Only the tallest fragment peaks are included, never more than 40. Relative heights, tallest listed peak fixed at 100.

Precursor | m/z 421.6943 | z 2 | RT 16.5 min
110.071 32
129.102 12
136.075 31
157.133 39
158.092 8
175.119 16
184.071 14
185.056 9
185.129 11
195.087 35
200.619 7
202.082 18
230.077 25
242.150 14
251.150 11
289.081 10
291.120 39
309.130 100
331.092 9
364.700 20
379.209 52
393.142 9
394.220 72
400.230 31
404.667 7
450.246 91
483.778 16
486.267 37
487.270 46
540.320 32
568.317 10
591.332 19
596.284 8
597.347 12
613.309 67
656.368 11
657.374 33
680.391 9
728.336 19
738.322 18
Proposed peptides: {"NDYAGFR": "99%"}
Chemical formula: C37H51N11O12
Monoisotopic mass: 841.3719 Da
Matched intensity: 32%
Cleavages seen: 5 of 6
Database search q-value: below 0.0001
Measured neutral mass: 841.374 Da
Assigned peaks: immonium Y 136.075 | y1-NH3 158.092 | y1 175.119 | a2 202.082 | b2 230.077 | y3 379.209 | b3 393.142 | y4 450.246 | y5-NH3 596.284 | y5 613.309 | y6 728.336

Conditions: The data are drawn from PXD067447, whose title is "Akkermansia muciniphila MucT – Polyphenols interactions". The biological source of the sample is Akkermansia muciniphila ATCC BAA-835. Sample conditions: strain: MucT (ATCC BAA-835); material: cells; medium: basal medium; treatment: vehicle control; time: 21 h. The proteins underwent trypsin digestion. Acquired on Orbitrap Exploris 480 with HCD.